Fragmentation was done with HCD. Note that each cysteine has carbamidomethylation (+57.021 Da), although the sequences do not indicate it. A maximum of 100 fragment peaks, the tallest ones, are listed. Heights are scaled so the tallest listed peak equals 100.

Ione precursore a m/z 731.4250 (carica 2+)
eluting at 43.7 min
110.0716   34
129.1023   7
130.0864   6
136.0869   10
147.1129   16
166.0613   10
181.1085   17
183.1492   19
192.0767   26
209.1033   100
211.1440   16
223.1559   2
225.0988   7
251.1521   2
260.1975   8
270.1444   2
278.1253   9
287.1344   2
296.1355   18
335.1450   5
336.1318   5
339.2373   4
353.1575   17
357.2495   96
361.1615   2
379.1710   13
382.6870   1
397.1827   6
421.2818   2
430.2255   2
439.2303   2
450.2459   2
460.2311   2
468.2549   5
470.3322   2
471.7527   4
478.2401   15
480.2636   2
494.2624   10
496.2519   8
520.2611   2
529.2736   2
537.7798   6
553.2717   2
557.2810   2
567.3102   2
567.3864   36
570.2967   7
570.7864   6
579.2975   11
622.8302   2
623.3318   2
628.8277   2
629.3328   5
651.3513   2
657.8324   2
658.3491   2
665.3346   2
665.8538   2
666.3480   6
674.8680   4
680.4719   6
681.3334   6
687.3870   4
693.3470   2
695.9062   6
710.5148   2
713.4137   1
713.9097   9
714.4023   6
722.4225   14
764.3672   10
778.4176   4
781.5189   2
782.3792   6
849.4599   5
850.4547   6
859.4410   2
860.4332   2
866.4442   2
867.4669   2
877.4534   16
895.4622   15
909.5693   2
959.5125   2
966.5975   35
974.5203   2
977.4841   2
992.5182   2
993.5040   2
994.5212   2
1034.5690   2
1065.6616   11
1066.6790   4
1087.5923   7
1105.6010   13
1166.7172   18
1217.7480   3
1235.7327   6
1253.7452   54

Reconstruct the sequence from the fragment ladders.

Charge 2+ and m/z 731.4250 put the neutral mass of the precursor at 1460.835 Da.

y series, read from the C-terminus, beginning at water plus a proton (19.018):
y1 147.1129: +128.0951 = K
y2 260.1975: +113.0846 = L/I
y3 357.2495: +97.0520 = P
y4 470.3322: +113.0827 = L/I
y5 567.3864: +97.0542 = P
y6 680.4719: +113.0855 = L/I
y7 781.5189: +101.0470 = T
y8 909.5693: +128.0504 = Q
y9 966.5975: +57.0282 = G
y10 1065.6616: +99.0641 = V
y11 1166.7172: +101.0556 = T
y12 1253.7452: +87.0280 = S
Last y ion to MH+: 208.10 = a gap that fits A + H (order open)

b series read N-terminus first; origin at a proton (1.007):
b2 209.1033: +208.0960 = a gap that fits A + H (order open)
b3 296.1355: +87.0322 = S
b4 397.1827: +101.0472 = T
b5 496.2519: +99.0692 = V
b6 553.2717: +57.0198 = G
b7 681.3334: +128.0617 = Q
b8 782.3792: +101.0458 = T
b9 895.4622: +113.0830 = L/I
b10 992.5182: +97.0560 = P
b11 1105.6010: +113.0828 = L/I
From the final b ion to the whole peptide (MH+ minus water): 338.23 = a stretch of undetermined residues

Combined: [208.0960 Da]STVGQTLPLPLK. These steps give only the mass of each gap. Each L may be isoleucine.

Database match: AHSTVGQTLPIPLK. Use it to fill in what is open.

- AH: calculated 208.096, observed 208.0960
Its calculated mass is 1460.835 Da, and the precursor gives 1460.835.

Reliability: 99%
Fragment annotation:
147.1129  y1
260.1975  y2
357.2495  y3
470.3322  y4
567.3864  y5
680.4719  y6
781.5189  y7
909.5693  y8
966.5975  y9
1065.6616  y10
1166.7172  y11
1253.7452  y12
695.9062  y13++
209.1033  b2
296.1355  b3
397.1827  b4
496.2519  b5
553.2717  b6
681.3334  b7
782.3792  b8
895.4622  b9
992.5182  b10
1105.6010  b11
129.1023  y1-H2O
130.0864  y1-NH3
339.2373  y3-H2O
1235.7327  y12-H2O
687.3870  y13-NH3++
278.1253  b3-H2O
379.1710  b4-H2O
478.2401  b5-H2O
764.3672  b8-H2O
382.6870  b8-H2O++
877.4534  b9-H2O
439.2303  b9-H2O++
1087.5923  b11-H2O
181.1085  a2
468.2549  a5
867.4669  a9
722.4225  prec-H2O++
183.1492  LP-CO internal
211.1440  LP internal
225.0988  HS internal
287.1344  GQT internal
421.2818  LPIP internal
110.0716  imm(H)